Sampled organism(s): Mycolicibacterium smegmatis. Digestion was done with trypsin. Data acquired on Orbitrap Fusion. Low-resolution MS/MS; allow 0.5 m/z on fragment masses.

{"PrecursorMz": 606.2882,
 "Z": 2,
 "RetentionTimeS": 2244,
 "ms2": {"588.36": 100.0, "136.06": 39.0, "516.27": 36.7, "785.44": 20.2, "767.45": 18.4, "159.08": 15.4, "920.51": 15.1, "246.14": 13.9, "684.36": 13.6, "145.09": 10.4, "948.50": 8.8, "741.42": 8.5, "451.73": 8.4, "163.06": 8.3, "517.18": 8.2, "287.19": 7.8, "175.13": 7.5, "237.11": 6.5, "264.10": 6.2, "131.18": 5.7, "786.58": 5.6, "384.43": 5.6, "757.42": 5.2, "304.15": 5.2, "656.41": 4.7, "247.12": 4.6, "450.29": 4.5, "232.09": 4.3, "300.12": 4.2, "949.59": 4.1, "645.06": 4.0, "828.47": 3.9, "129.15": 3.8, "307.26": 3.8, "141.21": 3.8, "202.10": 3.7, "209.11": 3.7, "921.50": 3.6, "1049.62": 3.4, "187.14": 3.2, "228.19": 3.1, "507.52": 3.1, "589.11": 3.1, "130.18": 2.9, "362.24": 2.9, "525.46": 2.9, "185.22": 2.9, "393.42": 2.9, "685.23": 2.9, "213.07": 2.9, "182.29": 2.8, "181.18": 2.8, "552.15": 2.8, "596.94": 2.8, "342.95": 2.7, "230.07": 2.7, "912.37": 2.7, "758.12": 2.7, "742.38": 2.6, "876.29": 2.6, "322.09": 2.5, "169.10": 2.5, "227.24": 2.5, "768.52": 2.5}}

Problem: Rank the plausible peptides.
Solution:
1. FRPDPATYTGS: confident, 99%

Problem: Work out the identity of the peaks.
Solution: imm. Y = 136.06, y2-18 = 145.09, y2 = 163.06, y3-18 = 246.14, y3 = 264.10, b2-17 = 287.19, b2 = 304.15, b4 = 516.27, b4 13C = 517.18, a6 = 656.41, b6 = 684.36, b6 13C = 685.23, a7 = 757.42, b7-18 = 767.45, b7 = 785.44, b7 13C = 786.58, a8 = 920.51, b8 = 948.50, b8 13C = 949.59, b9 = 1049.62